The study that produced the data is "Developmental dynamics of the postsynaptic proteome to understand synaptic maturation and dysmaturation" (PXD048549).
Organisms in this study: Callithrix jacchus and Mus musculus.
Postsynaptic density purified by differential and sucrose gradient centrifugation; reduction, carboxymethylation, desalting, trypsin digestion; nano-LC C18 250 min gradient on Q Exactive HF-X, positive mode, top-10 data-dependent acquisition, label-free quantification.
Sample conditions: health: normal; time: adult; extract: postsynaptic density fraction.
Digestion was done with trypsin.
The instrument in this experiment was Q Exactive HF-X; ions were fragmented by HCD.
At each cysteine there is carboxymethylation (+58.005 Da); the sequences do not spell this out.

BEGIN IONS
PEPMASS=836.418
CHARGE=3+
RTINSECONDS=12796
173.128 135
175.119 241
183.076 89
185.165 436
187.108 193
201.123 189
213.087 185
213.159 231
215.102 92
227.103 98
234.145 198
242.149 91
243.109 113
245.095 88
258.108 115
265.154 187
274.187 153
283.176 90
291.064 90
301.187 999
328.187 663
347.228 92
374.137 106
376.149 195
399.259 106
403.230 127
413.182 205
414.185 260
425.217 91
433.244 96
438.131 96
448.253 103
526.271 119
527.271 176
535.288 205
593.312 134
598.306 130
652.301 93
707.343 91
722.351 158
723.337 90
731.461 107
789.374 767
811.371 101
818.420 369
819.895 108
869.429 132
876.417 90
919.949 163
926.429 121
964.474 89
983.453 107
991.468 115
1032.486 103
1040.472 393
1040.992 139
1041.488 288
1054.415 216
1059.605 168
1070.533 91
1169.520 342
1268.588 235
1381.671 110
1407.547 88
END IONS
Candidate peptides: {"VLDVNQTVQELVEGGHPSSDEVR": "very high, 99%"}
Modified residues: none
Chemical formula: C105H171N31O40
Bonds covered: 16 of 22
Precursor neutral mass: 2506.232 Da
Peaks accounted for: 789.374 = y7, 328.187 = b3, 185.165 = a2, 1040.472 = y10, 1169.520 = y11, 1041.488 = y19^2+ M+1, 175.119 = y1, 1268.588 = y12, 213.159 = b2, 919.949 = y17^2+, 274.187 = y2, 1040.992 = y19^2+, 869.429 = y16^2+, 403.230 = y3, 926.429 = y8, 1381.671 = y13, 819.895 = y15^2+, 983.453 = y9, 1032.486 = y19-17^2+, 811.371 = y15-17^2+